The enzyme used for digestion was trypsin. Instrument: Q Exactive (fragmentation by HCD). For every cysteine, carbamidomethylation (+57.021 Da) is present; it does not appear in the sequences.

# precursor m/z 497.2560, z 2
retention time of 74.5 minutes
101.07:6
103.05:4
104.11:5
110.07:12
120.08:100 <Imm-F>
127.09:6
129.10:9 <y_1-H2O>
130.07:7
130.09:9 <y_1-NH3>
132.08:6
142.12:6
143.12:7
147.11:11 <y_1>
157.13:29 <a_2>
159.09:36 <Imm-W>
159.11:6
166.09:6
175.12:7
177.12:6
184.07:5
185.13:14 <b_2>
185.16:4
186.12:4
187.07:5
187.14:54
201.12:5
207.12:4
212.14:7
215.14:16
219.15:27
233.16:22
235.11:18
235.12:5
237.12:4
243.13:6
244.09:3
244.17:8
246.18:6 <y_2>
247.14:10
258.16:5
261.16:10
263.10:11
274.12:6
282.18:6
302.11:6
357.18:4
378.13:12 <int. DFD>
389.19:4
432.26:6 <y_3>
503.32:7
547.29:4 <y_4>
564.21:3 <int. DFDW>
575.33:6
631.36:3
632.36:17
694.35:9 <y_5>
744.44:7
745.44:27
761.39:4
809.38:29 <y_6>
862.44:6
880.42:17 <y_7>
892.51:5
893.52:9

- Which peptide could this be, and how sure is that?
  LADFDWVK, probability 0.99

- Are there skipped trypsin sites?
  None.